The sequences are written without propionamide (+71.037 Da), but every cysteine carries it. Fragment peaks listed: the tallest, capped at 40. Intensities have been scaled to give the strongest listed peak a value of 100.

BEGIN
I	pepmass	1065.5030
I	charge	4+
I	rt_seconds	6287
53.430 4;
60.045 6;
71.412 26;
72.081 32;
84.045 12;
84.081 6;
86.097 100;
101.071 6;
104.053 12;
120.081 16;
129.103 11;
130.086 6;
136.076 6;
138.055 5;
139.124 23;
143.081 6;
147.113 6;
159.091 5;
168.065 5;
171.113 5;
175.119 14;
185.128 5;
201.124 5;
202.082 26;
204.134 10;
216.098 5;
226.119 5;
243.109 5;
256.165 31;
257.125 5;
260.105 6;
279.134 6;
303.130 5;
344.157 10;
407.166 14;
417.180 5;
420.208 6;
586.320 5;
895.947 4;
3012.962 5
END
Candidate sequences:
- SNTGGQAFPQCVFDHWQILPGDPFDNSSRPSQVVAETR (60%)
Peak assignments: 60.05 a1, 72.08 Imm-V, 84.05 Imm-E-H2O, 86.10 Imm-L/I, 101.07 Imm-Q, 120.08 Imm-F, 159.09 Imm-W, 171.11 int. VA, 175.12 y1, 202.08 b2, 216.10 int. NT, 226.12 int. PQ, 243.11 int. GGQ, 257.13 int. GQA, 303.13 b3, 344.16 int. TGGQ, 417.18 b5

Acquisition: Organism(s): Homo sapiens. SH-SY5Y pellets lysed in urea/thiourea/C7BzO, reduced (TCEP), acrylamide-alkylated, trypsin digested, C18 cleaned; pooled digest reacted with tyrosinase (borate, ascorbate, hydroxylamine, 30 °C 4 h), 3 kDa filtered; nanoLC C18 140 min, Q Exactive Plus DDA top12. The sample: strain: SH-SY5Y; material: cell lysate tryptic digest (pooled, untreated cells); treatment: none (unconverted control digest); dose: none. The proteins underwent trypsin digestion.